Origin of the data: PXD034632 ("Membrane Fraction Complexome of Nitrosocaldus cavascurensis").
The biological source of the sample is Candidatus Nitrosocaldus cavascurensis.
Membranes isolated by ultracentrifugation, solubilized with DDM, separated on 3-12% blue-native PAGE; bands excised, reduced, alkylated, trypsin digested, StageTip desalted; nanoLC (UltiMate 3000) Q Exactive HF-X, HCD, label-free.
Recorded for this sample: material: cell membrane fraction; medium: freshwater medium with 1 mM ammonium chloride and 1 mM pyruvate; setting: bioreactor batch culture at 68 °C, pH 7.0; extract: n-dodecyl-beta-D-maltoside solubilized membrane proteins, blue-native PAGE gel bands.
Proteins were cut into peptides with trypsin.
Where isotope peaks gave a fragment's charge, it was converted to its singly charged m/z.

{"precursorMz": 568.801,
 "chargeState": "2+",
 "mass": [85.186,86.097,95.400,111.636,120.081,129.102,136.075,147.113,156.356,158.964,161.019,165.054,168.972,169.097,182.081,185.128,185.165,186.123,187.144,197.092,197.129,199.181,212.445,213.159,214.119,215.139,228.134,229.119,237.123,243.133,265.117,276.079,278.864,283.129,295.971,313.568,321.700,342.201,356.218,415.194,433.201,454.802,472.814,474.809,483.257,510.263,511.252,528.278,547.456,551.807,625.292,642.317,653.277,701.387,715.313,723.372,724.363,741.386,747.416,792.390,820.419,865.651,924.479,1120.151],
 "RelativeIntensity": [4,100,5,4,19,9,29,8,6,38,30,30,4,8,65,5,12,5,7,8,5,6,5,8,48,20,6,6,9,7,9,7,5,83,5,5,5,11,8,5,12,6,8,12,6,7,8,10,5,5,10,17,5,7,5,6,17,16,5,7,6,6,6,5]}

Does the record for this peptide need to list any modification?
No, nothing to report.

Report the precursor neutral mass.
Neutral mass = 2 × (m/z − 1.00728) = 1135.587 Da.

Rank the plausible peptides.
VNLGSGNVLTY, 0.99

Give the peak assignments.
m/z 86.097: imm. L/I
m/z 283.129: y2
m/z 182.081: y1
m/z 214.119: b2
m/z 136.075: imm. Y
m/z 215.139: internal-LT
m/z 724.363: b8-NH3
m/z 642.317: b7
m/z 741.386: b8
m/z 185.165: internal-VL-CO
m/z 528.278: b6
m/z 625.292: b7-NH3
m/z 265.117: y2-H2O
m/z 213.159: internal-VL
m/z 511.252: b6-NH3
m/z 197.092: b2-NH3
m/z 792.390: y8-H2O
m/z 187.144: internal-LT-CO
m/z 510.263: b6-H2O
m/z 723.372: b8-H2O
m/z 228.134: internal-NL
m/z 197.129: internal-LT-H2O
m/z 186.123: a2

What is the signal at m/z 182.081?
That peak, m/z 182.081, is y1: the last residue (Y), charge 1+.

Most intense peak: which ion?
What appears at m/z 86.097 is imm. L/I, namely the immonium ion of leucine or isoleucine.